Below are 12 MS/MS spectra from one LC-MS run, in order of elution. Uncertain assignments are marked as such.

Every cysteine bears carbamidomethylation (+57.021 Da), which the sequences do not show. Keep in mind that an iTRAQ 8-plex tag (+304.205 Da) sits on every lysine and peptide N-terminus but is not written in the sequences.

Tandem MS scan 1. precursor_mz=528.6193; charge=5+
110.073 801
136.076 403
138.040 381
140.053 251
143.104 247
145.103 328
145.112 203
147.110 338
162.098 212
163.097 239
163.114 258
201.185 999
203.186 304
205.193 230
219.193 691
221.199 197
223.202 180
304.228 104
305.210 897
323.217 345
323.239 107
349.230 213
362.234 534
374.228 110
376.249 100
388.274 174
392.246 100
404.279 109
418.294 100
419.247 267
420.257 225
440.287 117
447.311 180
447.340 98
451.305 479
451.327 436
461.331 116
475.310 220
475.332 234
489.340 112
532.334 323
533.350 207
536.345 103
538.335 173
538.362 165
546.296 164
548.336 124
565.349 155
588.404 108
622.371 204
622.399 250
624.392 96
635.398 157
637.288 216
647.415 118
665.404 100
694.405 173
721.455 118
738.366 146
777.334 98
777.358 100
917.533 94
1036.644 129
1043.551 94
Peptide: no peptide assigned
Observed mass: 2638.060 Da

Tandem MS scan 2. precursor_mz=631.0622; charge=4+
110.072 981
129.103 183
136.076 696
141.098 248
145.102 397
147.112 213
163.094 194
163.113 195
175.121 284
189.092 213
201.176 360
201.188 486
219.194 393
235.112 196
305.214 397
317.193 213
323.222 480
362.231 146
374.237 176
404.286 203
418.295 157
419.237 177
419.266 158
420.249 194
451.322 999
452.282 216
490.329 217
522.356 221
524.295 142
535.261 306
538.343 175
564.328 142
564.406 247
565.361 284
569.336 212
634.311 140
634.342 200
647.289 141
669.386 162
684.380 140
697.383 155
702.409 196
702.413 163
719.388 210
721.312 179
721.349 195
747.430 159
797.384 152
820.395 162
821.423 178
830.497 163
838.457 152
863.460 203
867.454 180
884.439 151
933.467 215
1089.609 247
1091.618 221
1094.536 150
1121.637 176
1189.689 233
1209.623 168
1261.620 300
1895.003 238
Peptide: no confident match
Observed mass: 2520.220 Da

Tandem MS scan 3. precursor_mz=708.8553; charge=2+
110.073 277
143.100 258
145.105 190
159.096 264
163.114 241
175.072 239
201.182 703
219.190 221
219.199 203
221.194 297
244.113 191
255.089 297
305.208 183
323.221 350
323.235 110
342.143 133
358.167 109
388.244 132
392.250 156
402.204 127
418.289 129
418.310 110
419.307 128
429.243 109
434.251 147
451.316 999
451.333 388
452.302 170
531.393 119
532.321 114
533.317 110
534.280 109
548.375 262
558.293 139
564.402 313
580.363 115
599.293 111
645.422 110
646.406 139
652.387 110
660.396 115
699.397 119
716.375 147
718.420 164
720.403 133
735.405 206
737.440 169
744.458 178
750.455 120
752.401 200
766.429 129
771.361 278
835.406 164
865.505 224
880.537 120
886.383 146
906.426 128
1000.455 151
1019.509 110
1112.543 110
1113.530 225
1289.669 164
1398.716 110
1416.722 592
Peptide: no reliable match
Observed mass: 1415.696 Da

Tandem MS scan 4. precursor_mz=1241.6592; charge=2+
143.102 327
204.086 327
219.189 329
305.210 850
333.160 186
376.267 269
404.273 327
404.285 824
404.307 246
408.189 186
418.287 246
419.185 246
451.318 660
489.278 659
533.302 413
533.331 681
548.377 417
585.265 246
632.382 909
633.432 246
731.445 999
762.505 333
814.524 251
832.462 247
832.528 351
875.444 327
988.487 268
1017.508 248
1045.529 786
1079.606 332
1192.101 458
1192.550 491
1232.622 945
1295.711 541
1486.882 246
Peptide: VEVVTPEEHLGDVIGDLNSR (90%)
Precursor error: +0.8 ppm
Matched intensity: 52%
Observed mass: 2481.304 Da
Fragment annotation: {"305.210": "tag ion", "404.285": "b1", "489.278": "y4", "533.331": "b2", "632.382": "b3", "731.445": "b4", "814.524": "b5-H2O", "832.528": "b5", "988.487": "y9", "1045.529": "y10", "1232.622": "p-H2O(2+)", "1295.711": "y12"}

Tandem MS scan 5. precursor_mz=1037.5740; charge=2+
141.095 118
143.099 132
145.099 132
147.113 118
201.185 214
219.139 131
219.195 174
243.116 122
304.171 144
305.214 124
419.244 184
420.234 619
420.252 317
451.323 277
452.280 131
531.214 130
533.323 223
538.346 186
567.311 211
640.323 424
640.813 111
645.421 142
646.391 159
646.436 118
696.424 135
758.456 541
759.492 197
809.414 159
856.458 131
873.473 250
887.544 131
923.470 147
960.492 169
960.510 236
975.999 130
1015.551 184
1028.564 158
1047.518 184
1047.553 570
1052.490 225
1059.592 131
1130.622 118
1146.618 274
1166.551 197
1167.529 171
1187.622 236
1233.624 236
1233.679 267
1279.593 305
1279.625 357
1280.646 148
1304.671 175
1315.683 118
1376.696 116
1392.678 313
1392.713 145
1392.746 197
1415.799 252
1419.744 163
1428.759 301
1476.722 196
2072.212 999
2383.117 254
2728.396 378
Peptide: NLILQGDATFSASK at M+1 (90%)
Matched intensity: 15%
Observed mass: 2073.133 Da (M+1 peak)
Fragment annotation: {"305.214": "tag ion", "419.244": "b1", "451.323": "y1", "538.346": "y2", "645.421": "b3", "696.424": "y4", "1015.551": "y7", "1028.564": "p-NH3(2+)", "1130.622": "y8", "1187.622": "y9", "1315.683": "y10", "1428.759": "y11"}

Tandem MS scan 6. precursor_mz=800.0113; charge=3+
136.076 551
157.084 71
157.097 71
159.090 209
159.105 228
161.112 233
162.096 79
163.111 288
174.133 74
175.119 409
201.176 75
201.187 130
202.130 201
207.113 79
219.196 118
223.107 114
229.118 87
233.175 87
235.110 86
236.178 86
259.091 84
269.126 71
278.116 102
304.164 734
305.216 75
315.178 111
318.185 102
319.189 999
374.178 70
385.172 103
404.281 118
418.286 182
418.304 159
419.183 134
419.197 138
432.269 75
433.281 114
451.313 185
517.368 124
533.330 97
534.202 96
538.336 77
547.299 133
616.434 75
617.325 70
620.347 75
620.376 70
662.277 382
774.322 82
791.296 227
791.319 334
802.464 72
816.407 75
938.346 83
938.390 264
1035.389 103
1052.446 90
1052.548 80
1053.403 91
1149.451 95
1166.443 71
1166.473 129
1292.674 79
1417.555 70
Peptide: no peptide assigned
Observed mass: 2397.012 Da

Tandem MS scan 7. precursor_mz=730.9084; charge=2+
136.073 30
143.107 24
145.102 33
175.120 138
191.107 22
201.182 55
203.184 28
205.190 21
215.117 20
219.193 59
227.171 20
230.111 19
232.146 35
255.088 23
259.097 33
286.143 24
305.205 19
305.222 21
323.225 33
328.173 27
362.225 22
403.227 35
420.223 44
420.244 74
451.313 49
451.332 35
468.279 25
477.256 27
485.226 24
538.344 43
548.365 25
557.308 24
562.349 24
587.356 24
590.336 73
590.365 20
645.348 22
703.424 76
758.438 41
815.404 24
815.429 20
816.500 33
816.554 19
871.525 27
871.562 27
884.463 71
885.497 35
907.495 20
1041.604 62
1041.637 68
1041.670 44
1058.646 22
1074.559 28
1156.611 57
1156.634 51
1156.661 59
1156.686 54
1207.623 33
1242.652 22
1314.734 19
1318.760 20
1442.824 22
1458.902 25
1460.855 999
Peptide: none found
Observed mass: 1459.802 Da

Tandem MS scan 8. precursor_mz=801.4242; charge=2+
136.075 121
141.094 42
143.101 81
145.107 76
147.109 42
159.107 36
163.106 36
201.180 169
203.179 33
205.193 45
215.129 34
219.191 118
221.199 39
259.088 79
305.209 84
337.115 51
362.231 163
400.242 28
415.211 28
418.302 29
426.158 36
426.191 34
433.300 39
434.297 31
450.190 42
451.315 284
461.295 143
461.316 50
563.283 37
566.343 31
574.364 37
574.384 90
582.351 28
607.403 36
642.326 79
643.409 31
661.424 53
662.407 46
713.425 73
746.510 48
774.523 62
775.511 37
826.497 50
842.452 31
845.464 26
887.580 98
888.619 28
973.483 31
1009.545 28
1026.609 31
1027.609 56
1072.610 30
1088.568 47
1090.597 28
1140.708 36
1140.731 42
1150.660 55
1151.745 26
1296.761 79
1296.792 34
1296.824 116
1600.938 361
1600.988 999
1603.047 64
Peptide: no confident match
Observed mass: 1600.834 Da

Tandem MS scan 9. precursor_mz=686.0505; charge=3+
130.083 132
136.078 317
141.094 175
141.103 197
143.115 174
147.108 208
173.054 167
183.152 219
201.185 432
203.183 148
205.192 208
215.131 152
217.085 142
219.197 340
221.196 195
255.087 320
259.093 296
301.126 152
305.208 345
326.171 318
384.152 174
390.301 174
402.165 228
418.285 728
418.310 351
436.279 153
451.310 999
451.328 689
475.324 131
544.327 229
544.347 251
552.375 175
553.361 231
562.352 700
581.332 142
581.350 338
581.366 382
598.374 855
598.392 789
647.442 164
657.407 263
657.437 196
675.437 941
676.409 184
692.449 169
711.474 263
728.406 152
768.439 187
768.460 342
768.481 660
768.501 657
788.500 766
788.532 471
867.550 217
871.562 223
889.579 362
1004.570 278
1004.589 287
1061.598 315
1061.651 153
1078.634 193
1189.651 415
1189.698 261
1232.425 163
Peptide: no reliable match
Observed mass: 2055.130 Da

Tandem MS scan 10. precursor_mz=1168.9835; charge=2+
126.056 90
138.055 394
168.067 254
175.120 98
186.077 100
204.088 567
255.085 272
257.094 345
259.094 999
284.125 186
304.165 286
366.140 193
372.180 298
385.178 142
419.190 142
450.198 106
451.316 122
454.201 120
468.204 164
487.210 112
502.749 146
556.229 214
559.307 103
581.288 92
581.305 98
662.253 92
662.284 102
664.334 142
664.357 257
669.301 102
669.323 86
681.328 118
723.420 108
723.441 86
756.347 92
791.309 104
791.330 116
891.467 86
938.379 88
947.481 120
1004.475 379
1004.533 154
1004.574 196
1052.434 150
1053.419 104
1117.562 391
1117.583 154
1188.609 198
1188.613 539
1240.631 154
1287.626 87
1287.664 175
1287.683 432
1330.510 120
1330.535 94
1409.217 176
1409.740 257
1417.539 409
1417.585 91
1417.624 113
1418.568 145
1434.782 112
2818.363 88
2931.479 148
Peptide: unknown
Observed mass: 2335.952 Da

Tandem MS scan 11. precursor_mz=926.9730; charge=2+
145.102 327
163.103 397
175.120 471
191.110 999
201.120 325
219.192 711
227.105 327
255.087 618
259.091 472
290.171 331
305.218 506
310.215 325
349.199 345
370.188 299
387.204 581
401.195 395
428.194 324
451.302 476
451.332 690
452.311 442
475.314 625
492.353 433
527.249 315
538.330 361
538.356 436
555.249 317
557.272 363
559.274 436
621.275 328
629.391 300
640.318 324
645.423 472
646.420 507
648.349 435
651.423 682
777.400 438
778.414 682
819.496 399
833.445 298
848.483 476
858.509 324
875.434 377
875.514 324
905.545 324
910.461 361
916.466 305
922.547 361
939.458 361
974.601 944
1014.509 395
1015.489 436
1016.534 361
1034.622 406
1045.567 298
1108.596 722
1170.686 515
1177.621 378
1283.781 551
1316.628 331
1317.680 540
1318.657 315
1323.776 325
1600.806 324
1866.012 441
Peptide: no reliable match
Observed mass: 1851.931 Da

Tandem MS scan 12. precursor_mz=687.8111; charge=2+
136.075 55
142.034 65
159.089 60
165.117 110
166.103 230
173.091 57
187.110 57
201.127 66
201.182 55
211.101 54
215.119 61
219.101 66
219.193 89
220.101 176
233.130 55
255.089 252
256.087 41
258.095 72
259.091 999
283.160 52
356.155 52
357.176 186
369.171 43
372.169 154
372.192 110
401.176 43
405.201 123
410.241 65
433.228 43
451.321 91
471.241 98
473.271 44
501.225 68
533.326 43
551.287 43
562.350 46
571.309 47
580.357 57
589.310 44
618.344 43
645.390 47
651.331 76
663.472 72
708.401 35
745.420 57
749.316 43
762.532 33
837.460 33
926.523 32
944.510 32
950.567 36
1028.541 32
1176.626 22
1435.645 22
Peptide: none found
Observed mass: 1373.608 Da

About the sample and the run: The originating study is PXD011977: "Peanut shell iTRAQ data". The specimen is from Arachis hypogaea. Experimental condition: run type: fraction series; material: shell; extract: high-pH reversed-phase peptide fraction; itraq channels: mixed treatment conditions. The peptides come from proteins digested with trypsin. The measurements were made on TripleTOF 5600.